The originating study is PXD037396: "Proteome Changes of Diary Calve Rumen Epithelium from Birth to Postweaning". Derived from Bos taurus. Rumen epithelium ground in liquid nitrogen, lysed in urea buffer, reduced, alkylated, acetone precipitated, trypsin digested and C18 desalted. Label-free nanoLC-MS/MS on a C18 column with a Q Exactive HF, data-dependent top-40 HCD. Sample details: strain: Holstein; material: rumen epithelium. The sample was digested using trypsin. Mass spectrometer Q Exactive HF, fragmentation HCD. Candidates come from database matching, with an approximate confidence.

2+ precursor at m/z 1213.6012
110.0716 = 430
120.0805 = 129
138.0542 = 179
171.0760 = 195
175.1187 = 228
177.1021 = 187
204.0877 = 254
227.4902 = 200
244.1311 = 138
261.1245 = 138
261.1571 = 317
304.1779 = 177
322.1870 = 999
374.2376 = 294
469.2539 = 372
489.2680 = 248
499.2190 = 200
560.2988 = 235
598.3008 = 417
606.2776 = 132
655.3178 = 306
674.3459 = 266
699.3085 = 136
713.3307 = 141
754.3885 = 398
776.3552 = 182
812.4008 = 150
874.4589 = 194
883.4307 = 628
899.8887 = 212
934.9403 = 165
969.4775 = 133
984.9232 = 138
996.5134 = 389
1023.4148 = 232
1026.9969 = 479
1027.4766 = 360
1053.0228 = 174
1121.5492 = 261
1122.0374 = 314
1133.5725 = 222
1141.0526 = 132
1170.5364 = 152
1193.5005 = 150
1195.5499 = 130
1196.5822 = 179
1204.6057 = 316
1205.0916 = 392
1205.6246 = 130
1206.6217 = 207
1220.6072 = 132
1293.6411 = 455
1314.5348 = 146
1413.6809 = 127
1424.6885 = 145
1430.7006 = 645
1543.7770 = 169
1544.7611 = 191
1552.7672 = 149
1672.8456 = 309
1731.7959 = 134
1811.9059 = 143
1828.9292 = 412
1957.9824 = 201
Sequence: ALHFEGVEIHSGFQSLNADINK
Reliability: secure, 99%
Error: -6.1 ppm
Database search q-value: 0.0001
Protein: Leukocyte elastase inhibitor (SERPINB1, Q1JPB0)
Position in protein: 57-78
Peak labels: 110.0716 (Imm-H); 120.0805 (Imm-F); 244.1311 (y2-NH3); 261.1571 (y2); 304.1779 (b3-H2O); 322.1870 (b3); 374.2376 (y3); 469.2539 (b4); 489.2680 (y4); 560.2988 (y5); 598.3008 (b5); 655.3178 (b6); 674.3459 (y6); 754.3885 (b7); 874.4589 (y8); 883.4307 (b8); 969.4775 (b18++); 996.5134 (b9); 1026.9969 (b19++); 1053.0228 (y19++); 1121.5492 (y20++); 1133.5725 (b10); 1204.6057 (precursor-H2O++); 1205.0916 (precursor-NH3++); 1206.6217 (y11); 1220.6072 (b11); 1293.6411 (y12); 1413.6809 (y13-NH3); 1424.6885 (b13); 1430.7006 (y13); 1543.7770 (y14); 1552.7672 (b14); 1672.8456 (y15); 1811.9059 (y17-NH3); 1828.9292 (y17); 1957.9824 (y18)